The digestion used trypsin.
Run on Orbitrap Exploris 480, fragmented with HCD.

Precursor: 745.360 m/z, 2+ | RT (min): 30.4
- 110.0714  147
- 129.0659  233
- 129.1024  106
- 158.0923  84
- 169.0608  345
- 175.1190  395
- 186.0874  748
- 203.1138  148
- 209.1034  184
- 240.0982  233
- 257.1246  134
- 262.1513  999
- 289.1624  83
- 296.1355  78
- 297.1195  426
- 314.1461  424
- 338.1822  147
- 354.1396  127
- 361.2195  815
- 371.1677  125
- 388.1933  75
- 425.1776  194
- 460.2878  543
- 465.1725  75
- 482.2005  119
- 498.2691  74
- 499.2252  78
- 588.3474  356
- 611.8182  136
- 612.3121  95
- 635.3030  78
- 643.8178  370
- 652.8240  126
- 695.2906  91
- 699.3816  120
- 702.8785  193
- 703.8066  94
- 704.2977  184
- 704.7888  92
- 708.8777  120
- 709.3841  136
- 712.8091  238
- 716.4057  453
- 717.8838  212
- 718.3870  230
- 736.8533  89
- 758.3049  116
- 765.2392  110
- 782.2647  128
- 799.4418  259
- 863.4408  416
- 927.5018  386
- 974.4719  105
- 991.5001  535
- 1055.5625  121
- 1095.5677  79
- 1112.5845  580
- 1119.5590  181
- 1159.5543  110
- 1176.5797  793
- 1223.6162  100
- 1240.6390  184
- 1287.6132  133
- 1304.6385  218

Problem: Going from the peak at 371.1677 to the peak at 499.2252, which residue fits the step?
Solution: For a gap of 128.0575, the match is glutamine (Q), with residue mass 128.0586.

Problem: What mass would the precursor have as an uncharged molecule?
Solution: 1488.705 Da, from (m/z − 1.00728) × 2.

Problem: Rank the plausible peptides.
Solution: GQQGQQM[+15.9949]QQVVSR, 99%

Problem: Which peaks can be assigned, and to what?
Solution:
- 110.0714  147 [unknown]
- 129.0659  233 [unknown]
- 129.1024  106 [unknown]
- 158.0923  84 [a2]
- 169.0608  345 [b2-NH3]
- 175.1190  395 [y1]
- 186.0874  748 [b2]
- 203.1138  148 [unknown]
- 209.1034  184 [unknown]
- 240.0982  233 [unknown]
- 257.1246  134 [int QQ]
- 262.1513  999 [y2]
- 289.1624  83 [unknown]
- 296.1355  78 [b3-H2O]
- 297.1195  426 [b3-NH3]
- 314.1461  424 [b3]
- 338.1822  147 [unknown]
- 354.1396  127 [b4-NH3]
- 361.2195  815 [y3]
- 371.1677  125 [b4]
- 388.1933  75 [unknown]
- 425.1776  194 [unknown]
- 460.2878  543 [y4]
- 465.1725  75 [unknown]
- 482.2005  119 [b5-NH3]
- 498.2691  74 [unknown]
- 499.2252  78 [b5]
- 588.3474  356 [y5]
- 611.8182  136 [unknown]
- 612.3121  95 [unknown]
- 635.3030  78 [unknown]
- 643.8178  370 [y11-H2O^2]
- 652.8240  126 [y11^2]
- 695.2906  91 [unknown]
- 699.3816  120 [y6-NH3]
- 702.8785  193 [unknown]
- 703.8066  94 [unknown]
- 704.2977  184 [unknown]
- 704.7888  92 [unknown]
- 708.8777  120 [unknown]
- 709.3841  136 [unknown]
- 712.8091  238 [unknown]
- 716.4057  453 [y6]
- 717.8838  212 [unknown]
- 718.3870  230 [unknown]
- 736.8533  89 [prec-NH3^2]
- 758.3049  116 [unknown]
- 765.2392  110 [unknown]
- 782.2647  128 [unknown]
- 799.4418  259 [y7-CH4SO]
- 863.4408  416 [y7]
- 927.5018  386 [y8-CH4SO]
- 974.4719  105 [y8-NH3]
- 991.5001  535 [y8]
- 1055.5625  121 [y9-CH4SO]
- 1095.5677  79 [unknown]
- 1112.5845  580 [y10-CH4SO]
- 1119.5590  181 [y9]
- 1159.5543  110 [y10-NH3]
- 1176.5797  793 [y10]
- 1223.6162  100 [unknown]
- 1240.6390  184 [y11-CH4SO]
- 1287.6132  133 [y11-NH3]
- 1304.6385  218 [y11]

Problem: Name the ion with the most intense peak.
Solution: m/z 262.1513, ion y2, the last 2 residues (SR), charge 1+.

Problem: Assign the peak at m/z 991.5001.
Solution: Assignment for m/z 991.5001: y8, i.e. the last 8 residues (QMQQVVSR), charge 1+.